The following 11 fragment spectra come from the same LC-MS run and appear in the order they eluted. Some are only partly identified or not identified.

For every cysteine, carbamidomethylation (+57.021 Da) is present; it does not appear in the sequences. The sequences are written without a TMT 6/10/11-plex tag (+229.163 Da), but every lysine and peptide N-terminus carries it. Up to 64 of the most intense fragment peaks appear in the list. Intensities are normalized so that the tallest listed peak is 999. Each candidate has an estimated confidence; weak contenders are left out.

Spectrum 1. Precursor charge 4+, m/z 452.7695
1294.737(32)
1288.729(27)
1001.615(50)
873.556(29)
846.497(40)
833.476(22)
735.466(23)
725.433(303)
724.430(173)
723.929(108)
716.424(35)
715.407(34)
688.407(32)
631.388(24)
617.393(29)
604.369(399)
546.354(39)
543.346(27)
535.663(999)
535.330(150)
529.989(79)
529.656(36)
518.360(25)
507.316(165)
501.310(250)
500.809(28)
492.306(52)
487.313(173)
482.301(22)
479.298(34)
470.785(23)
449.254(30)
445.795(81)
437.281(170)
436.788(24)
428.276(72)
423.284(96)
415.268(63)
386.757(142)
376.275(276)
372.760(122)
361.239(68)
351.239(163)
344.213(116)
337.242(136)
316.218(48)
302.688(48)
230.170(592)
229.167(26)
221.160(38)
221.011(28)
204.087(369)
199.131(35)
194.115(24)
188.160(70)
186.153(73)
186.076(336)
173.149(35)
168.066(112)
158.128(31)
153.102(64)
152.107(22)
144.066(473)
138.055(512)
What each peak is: 138.055 (ox HexNAc fragment), 144.066 (ox HexNAc fragment), 168.066 (ox HexNAc-2H2O), 186.076 (ox HexNAc-H2O), 204.087 (ox HexNAc), 230.170 (cleaved tag), 302.688 (y_3^2+), 316.218 (a_1), 344.213 (b_1), 351.239 (b_2^2+), 376.275 (y_1), 386.757 (b_3^2+), 428.276 (b_4-18^2+), 437.281 (b_4^2+), 492.306 (b_5-18^2+), 501.310 (b_5^2+), 507.316 (y_2), 535.663 (Y0^3+), 604.369 (y_3), 631.388 (y_7^2+), 715.407 (y_4-17), 833.476 (y_5), 873.556 (b_4), 1001.615 (b_5)
Matches:
* NKAT[Glycan:O-HexNAc1]QPMK, probability 90%
Mass error: +0.4 ppm | Explained intensity: 69% | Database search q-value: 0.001 | From protein: Inactive C-alpha-formylglycine-generating enzyme 2 (SUMF2, Q8NBJ7) | Location: 106-113

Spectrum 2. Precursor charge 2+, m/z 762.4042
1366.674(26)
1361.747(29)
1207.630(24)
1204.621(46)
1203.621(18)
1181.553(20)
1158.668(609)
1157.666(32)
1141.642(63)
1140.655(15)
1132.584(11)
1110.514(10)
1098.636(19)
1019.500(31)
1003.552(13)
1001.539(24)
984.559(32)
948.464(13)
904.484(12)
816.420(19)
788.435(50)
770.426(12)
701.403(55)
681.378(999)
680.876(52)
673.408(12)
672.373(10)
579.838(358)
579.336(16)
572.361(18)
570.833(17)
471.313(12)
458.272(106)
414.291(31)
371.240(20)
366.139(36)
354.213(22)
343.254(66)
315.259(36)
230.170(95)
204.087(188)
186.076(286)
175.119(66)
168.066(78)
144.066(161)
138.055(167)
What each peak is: 138.055 (ox HexNAc fragment), 144.066 (ox HexNAc fragment), 168.066 (ox HexNAc-2H2O), 175.119 (y_1), 186.076 (ox HexNAc-H2O), 204.087 (ox HexNAc), 230.170 (cleaved tag), 315.259 (a_1), 343.254 (b_1), 354.213 (y_3-17), 366.139 (ox HexHexNAc), 371.240 (y_3), 414.291 (b_2), 458.272 (y_4), 471.313 (b_3), 572.361 (b_4), 579.838 (Y0^2+), 673.408 (a_5), 681.378 (Y1^2+), 701.403 (b_5), 770.426 (b_6-18), 788.435 (b_6), 816.420 (y_8), 984.559 (b_8), 1158.668 (Y0), 1361.747 (Y1)
Matches:
* LAGTESPVR plus O-linked sugar of composition HexNAc1Hex1 (+365.132 Da), site not determined, probability 90%

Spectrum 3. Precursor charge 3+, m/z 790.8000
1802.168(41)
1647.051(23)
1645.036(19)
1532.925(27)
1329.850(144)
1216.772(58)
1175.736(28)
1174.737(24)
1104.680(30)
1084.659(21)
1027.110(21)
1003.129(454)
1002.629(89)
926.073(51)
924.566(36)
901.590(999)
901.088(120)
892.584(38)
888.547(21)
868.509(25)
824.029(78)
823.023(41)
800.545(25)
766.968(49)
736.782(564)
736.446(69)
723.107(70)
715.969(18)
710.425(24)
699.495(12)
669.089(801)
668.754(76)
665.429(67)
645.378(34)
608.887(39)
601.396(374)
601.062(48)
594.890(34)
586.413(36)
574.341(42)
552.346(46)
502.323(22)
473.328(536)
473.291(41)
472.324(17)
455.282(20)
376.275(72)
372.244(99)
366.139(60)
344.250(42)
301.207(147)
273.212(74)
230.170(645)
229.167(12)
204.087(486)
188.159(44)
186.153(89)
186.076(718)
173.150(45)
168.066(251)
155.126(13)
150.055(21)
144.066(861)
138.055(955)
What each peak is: 138.055 (ox HexNAc fragment), 144.066 (ox HexNAc fragment), 168.066 (ox HexNAc-2H2O), 186.076 (ox HexNAc-H2O), 204.087 (ox HexNAc), 230.170 (cleaved tag), 273.212 (a_1), 301.207 (b_1), 344.250 (a_2), 366.139 (ox HexHexNAc), 372.244 (b_2), 376.275 (y_1), 455.282 (b_3-18), 473.291 (b_3), 473.328 (y_2), 552.346 (b_7^2+), 574.341 (b_4), 586.413 (y_3), 601.396 (Y0^3+), 608.887 (b_8^2+), 645.378 (b_5), 665.429 (b_9^2+), 669.089 (Y1^3+), 699.495 (y_4), 715.969 (y_9^2+), 800.545 (y_5), 901.590 (Y0^2+), 1002.629 (b_6), 1003.129 (Y1^2+), 1216.772 (b_8), 1329.850 (b_9), 1802.168 (Y0)
Matches:
* AATTAKTLIPK plus O-linked sugar of composition HexNAc2Hex1 (+568.212 Da), site not determined, probability 90%

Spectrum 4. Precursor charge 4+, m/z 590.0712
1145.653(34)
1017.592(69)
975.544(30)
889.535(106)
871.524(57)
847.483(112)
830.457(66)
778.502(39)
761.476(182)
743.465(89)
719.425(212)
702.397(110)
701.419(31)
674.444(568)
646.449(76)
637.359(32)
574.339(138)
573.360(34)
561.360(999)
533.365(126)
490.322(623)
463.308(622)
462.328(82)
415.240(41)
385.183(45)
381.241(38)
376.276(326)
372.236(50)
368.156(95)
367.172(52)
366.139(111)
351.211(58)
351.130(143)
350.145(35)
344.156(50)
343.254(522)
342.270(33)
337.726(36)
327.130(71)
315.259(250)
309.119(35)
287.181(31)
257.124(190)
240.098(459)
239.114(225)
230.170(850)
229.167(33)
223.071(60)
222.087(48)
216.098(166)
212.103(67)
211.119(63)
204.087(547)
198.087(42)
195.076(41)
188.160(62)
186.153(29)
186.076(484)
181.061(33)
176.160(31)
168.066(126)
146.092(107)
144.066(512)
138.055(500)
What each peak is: no ion series assigned
Matches: unidentified

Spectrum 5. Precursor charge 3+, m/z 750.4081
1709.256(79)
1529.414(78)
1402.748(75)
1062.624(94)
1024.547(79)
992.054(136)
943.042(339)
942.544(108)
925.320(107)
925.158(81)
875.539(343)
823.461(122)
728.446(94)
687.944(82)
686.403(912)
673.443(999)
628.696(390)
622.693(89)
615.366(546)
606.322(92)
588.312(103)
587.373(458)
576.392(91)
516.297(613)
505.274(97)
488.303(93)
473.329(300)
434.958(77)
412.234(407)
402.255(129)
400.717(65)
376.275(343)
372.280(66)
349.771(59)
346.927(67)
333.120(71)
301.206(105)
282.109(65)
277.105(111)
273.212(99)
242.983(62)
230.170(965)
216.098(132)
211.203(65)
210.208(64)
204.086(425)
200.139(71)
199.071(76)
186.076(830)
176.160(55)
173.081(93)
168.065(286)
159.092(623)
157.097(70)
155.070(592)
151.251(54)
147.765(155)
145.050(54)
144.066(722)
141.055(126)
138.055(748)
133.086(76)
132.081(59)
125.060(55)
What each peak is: 138.055 (ox HexNAc fragment), 144.066 (ox HexNAc fragment), 159.092 (imm(W)), 168.065 (ox HexNAc-2H2O), 186.076 (ox HexNAc-H2O), 204.086 (ox HexNAc), 216.098 (int(TN)), 230.170 (cleaved tag), 273.212 (a_1), 301.206 (b_1), 376.275 (y_1), 402.255 (b_2), 412.234 (b_6^2+), 488.303 (a_3), 505.274 (b_7^2+), 516.297 (b_3), 576.392 (y_3), 587.373 (a_4), 606.322 (b_9^2+), 615.366 (b_4), 628.696 (Y0^3+), 673.443 (y_4), 686.403 (b_5), 823.461 (b_6), 875.539 (y_6), 942.544 (Y0^2+)
Matches:
* ATNVAHWTTPSLK and O-linked sugar of composition HexNAc1Hex1 (+365.132 Da), position not fixed by the fragments, probability 90%

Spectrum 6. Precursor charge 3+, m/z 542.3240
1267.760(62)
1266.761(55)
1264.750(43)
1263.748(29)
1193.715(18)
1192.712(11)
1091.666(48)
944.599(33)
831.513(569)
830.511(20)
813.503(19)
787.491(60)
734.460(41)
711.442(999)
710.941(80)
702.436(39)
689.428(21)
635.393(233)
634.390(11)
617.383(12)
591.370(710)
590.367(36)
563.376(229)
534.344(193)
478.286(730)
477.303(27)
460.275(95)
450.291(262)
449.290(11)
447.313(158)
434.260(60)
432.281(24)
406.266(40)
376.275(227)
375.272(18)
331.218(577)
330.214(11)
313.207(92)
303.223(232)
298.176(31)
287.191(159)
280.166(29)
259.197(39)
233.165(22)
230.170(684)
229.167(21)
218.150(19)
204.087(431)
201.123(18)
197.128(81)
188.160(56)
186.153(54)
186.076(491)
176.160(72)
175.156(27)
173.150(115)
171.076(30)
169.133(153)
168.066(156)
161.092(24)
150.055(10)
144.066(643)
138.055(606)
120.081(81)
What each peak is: 120.081 (imm(F)), 138.055 (ox HexNAc fragment), 144.066 (ox HexNAc fragment), 168.066 (ox HexNAc-2H2O), 169.133 (int(PV-28)), 186.076 (ox HexNAc-H2O), 197.128 (int(PV)), 201.123 (int(VT)), 204.087 (ox HexNAc), 230.170 (cleaved tag), 280.166 (int(PVT-18)), 298.176 (int(PVT)), 303.223 (a_1), 331.218 (b_1), 376.275 (y_1), 447.313 (y_2), 450.291 (a_2), 460.275 (b_2-18), 478.286 (b_2), 534.344 (y_3), 563.376 (a_3), 591.370 (b_3), 617.383 (y_4-18), 635.393 (y_4), 711.442 (Y0^2+), 734.460 (y_5), 787.491 (b_5), 813.503 (y_6-18), 831.513 (y_6), 944.599 (y_7), 1091.666 (y_8)
Matches:
* TFIPVTSAK with O-linked sugar of composition HexNAc1 (+203.079 Da) (unlocalised), probability 90%

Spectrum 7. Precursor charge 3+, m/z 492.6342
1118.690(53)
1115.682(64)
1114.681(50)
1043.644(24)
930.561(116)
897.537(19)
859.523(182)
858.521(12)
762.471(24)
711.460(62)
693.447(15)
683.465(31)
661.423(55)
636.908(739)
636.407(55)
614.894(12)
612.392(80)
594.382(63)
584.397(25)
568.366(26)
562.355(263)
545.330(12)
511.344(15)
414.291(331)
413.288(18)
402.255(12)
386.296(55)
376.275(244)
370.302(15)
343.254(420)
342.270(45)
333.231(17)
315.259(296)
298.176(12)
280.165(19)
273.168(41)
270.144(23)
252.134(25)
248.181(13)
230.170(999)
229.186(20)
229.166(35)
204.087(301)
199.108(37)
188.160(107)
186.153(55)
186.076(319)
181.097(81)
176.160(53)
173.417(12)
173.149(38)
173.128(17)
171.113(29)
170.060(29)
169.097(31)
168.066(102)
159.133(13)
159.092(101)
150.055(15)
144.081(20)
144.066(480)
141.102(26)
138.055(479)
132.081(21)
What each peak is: 138.055 (ox HexNAc fragment), 141.102 (int(AP-28)), 144.066 (ox HexNAc fragment), 159.092 (imm(W)), 168.066 (ox HexNAc-2H2O), 169.097 (int(AP)), 171.113 (int(PT-28)), 181.097 (int(PT-18)), 186.076 (ox HexNAc-H2O), 199.108 (int(PT)), 204.087 (ox HexNAc), 230.170 (cleaved tag), 252.134 (int(APT-18)), 270.144 (int(APT)), 273.168 (y_2-17^2+), 280.165 (int(PTV-18)), 298.176 (int(PTV)), 315.259 (a_1), 343.254 (b_1), 376.275 (y_1), 386.296 (a_2), 414.291 (b_2), 511.344 (b_3), 545.330 (y_2-17), 562.355 (y_2), 584.397 (a_4), 594.382 (b_4-18), 612.392 (b_4), 636.908 (Y0^2+), 661.423 (y_3), 683.465 (a_5), 693.447 (b_5-18), 711.460 (b_5), 762.471 (y_4), 859.523 (y_5), 897.537 (b_6), 930.561 (y_6)
Matches:
* IAPT[Glycan:O-HexNAc1]VWK, probability 90%
Mass error: +0.4 ppm | Explained intensity: 88% | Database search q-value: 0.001 | From protein: Sulfhydryl oxidase 1 (QSOX1, O00391) | Location: 286-292

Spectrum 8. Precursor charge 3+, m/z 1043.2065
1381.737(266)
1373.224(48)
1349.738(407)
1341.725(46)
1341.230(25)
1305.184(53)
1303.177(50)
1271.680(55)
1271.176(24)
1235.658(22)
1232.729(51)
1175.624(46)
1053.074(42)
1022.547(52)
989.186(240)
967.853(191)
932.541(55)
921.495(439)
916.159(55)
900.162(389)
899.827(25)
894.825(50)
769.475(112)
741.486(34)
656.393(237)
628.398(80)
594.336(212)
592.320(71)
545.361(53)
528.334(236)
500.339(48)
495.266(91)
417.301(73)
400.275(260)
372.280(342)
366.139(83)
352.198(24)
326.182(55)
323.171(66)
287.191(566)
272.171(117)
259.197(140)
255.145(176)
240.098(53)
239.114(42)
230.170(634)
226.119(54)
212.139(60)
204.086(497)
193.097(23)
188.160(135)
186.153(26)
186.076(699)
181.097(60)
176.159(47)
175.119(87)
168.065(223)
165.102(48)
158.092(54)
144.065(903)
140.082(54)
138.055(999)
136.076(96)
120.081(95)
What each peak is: 120.081 (imm(F)), 136.076 (imm(Y)), 138.055 (ox HexNAc fragment), 144.065 (ox HexNAc fragment), 158.092 (y_1-17), 168.065 (ox HexNAc-2H2O), 175.119 (y_1), 186.076 (ox HexNAc-H2O), 204.086 (ox HexNAc), 226.119 (int(PQ)), 230.170 (cleaved tag), 255.145 (y_2-17), 259.197 (a_1), 272.171 (y_2), 287.191 (b_1), 323.171 (int(PPQ)), 366.139 (ox HexHexNAc), 372.280 (a_2), 400.275 (b_2), 500.339 (a_3), 528.334 (b_3), 594.336 (y_5), 628.398 (a_4), 656.393 (b_4), 741.486 (a_5), 769.475 (b_5), 921.495 (Y0^3+), 932.541 (b_6), 989.186 (Y1^3+), 1175.624 (b_9), 1232.729 (y_9-64), 1381.737 (Y0^2+)
Matches:
* GIQQLYGGESGFPTKM[Oxidation]PPQPR and O-linked sugar of composition HexNAc1Hex1 (+365.132 Da), position not fixed by the fragments, probability 90%

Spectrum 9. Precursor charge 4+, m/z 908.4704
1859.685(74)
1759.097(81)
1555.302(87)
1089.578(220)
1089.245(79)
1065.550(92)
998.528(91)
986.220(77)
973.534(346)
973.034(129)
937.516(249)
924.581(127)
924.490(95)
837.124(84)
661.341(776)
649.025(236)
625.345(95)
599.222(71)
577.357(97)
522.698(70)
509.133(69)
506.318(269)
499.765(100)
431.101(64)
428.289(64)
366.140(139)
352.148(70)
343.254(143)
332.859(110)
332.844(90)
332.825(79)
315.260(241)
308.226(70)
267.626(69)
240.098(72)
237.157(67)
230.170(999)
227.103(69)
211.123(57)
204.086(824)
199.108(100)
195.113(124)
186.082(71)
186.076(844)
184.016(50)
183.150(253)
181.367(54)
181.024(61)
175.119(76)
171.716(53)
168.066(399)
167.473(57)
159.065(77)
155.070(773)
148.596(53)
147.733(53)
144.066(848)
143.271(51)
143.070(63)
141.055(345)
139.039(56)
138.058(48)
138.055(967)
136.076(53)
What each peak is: no ion series assigned
Matches: no confident match

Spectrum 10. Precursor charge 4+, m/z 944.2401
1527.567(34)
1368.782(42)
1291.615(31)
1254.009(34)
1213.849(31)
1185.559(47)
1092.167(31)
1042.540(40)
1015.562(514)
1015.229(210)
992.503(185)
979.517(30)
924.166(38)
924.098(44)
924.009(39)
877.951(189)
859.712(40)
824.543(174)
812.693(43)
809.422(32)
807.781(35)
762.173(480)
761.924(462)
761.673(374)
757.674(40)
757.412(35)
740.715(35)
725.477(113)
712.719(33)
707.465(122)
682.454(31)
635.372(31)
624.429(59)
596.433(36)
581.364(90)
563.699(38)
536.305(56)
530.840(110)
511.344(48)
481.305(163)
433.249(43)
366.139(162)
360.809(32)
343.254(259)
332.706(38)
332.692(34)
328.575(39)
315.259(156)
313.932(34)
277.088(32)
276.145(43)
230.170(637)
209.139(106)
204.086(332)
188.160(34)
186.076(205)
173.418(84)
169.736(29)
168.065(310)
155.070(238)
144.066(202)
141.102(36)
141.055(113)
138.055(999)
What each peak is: 138.055 (ox HexNAc fragment), 144.066 (ox HexNAc fragment), 168.065 (ox HexNAc-2H2O), 186.076 (ox HexNAc-H2O), 204.086 (ox HexNAc), 230.170 (cleaved tag), 315.259 (a_1), 343.254 (b_1), 366.139 (ox HexHexNAc), 481.305 (b_7^2+), 511.344 (b_3), 530.840 (b_8^2+), 536.305 (y_2), 581.364 (b_9^2+), 596.433 (a_4), 624.429 (b_4), 635.372 (y_3), 707.465 (b_5-18), 725.477 (b_5), 740.715 (y_15^3+), 761.673 (Y0^4+), 761.924 (Y0^4+ isotope), 762.173 (Y0^4+ 2nd isotope), 824.543 (b_6), 877.951 (y_11^2+), 992.503 (y_13^2+), 1015.229 (Y0^3+), 1015.562 (Y0^3+ isotope), 1185.559 (y_8)
Matches:
* LPALTVHVTQPKDGGFCEVCK + O-linked sugar of composition HexNAc2Hex2 (+730.264 Da) (site open), probability 90%

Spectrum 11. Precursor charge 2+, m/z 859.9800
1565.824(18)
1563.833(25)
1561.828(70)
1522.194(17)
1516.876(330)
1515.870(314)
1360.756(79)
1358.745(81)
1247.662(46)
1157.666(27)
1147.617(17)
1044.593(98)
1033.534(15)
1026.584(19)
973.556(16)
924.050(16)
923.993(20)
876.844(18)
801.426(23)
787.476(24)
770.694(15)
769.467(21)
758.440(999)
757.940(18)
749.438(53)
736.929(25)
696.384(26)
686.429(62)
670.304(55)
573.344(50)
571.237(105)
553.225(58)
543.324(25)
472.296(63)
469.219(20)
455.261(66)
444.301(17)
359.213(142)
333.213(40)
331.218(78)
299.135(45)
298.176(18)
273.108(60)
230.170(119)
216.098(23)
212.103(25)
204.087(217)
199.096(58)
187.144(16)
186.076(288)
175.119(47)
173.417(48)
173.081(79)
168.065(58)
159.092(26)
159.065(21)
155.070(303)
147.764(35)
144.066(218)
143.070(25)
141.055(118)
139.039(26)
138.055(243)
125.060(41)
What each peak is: 138.055 (ox HexNAc fragment), 144.066 (ox HexNAc fragment), 159.092 (imm(W)), 168.065 (ox HexNAc-2H2O), 175.119 (y_1), 186.076 (ox HexNAc-H2O), 204.087 (ox HexNAc), 230.170 (cleaved tag), 298.176 (int(PLS)), 331.218 (a_1), 359.213 (b_1), 444.301 (a_2), 455.261 (y_4-17), 472.296 (b_2), 543.324 (y_5), 573.344 (b_3), 686.429 (b_4), 758.440 (Y0^2+), 769.467 (b_5-18), 787.476 (b_5), 973.556 (b_6), 1026.584 (b_7-18), 1044.593 (b_7), 1157.666 (y_10), 1515.870 (Y0), 1516.876 (Y0 isotope)
Matches:
* ELTITWAPLSR with O-linked sugar of composition HexNAc1 (+203.079 Da); the site is not settled, probability 90%

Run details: Source species: Homo sapiens. Reduction, alkylation, tryptic digestion, neuraminidase desialylation, TMT10plex labelling of wild type and GALNT1/2/3 knockout clones, Jacalin lectin weak affinity enrichment, high pH fractionation; nanoLC on Orbitrap Fusion with HCD/ETD fragmentation. Sample conditions: run type: fraction series; strain: HaCaT; material: keratinocyte cell line; extract: Jacalin lectin enriched desialylated O-glycopeptides; method: TMT10plex, Orbitrap Fusion, HCD/ETD; mixed conditions: wild type, GALNT1 knockout, GALNT2 knockout, GALNT3 knockout (three clones each); fraction: high pH fraction 7. Cleaved with trypsin.